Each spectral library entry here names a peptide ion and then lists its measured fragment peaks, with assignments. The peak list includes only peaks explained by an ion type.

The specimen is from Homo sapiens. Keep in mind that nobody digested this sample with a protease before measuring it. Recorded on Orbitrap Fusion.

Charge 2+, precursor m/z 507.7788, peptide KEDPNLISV
102.055   63 = imm. E
118.086   241 = y1+
187.108   126 = y2-H2O+
201.123   134 = internal IS
205.119   657 = y2+
212.103   215 = internal PN
325.187   258 = internal PNL
327.132   88 = internal DPN
355.163   59 = b3-H2O+
373.172   214 = b3+
440.216   180 = internal DPNL
567.242   189 = b5-NH3+
584.269   676 = b5+
669.357   230 = a6+
679.341   37 = b6-H2O+
680.325   271 = b6-NH3+
697.353   999 = b6+
782.441   101 = a7+
792.428   36 = b7-H2O+
793.416   45 = b7-NH3+
810.438   226 = b7+
Chance of being right: 99%

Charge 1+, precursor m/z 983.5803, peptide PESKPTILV
198.124   172 = internal SK-H2O
199.108   404 = a2+
216.135   835 = internal SK
227.103   477 = b2+
294.182   405 = internal PTI-H2O
312.193   543 = internal PTI
314.135   613 = b3+
345.178   105 = internal ESK
424.219   270 = b4-H2O+
425.276   533 = internal PTIL
442.230   999 = b4+
542.357   645 = y5+
640.331   228 = b6+
725.422   107 = a7+
735.405   256 = b7-H2O+
753.416   809 = b7+
757.480   170 = y7+
866.498   408 = b8+
Chance of being right: 99%

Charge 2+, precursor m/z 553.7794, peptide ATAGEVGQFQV
102.055   101 = imm. E
118.086   152 = y1+
120.081   999 = imm. F
129.066   96 = internal AG
145.097   178 = a2+
155.082   232 = b2-H2O+
173.092   191 = b2+
187.072   105 = internal GE
226.119   176 = b3-H2O+
228.135   400 = y2-H2O+
229.119   324 = y2-NH3+
240.098   59 = internal AGE-H2O
246.145   98 = y2+
258.109   314 = internal AGE
276.135   369 = internal QF
285.156   168 = internal VGQ
286.141   95 = internal GEV
301.151   76 = b4+
333.157   108 = internal GQF
357.177   142 = internal AGEV
359.157   99 = internal TAGE
376.188   175 = y3-NH3+
393.215   66 = y3+
412.184   147 = b5-H2O+
430.193   188 = b5+
432.225   74 = internal VGQF
511.252   192 = b6-H2O+
529.262   161 = b6+
568.274   62 = b7-H2O+
586.284   88 = b7+
696.334   168 = b8-H2O+
714.343   250 = b8+
Chance of being right: 99%

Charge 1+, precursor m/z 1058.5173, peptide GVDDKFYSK
147.113   42 = y1+
157.097   180 = b2+
216.134   33 = y2-H2O+
234.145   220 = y2+
244.129   242 = a3+
272.124   140 = b3+
283.144   78 = internal FY-CO
311.139   38 = internal FY
359.156   128 = a4+
387.151   233 = b4+
397.209   212 = y3+
497.237   80 = b5-H2O+
506.226   173 = internal DDKF
515.248   140 = b5+
526.267   87 = y4-H2O+
544.277   400 = y4+
554.262   82 = internal DKFY
634.319   203 = a6+
644.304   634 = b6-H2O+
662.317   999 = b6+
672.372   264 = y5+
787.399   185 = y6+
797.382   104 = a7+
807.371   57 = b7-H2O+
825.375   337 = b7+
Chance of being right: 99%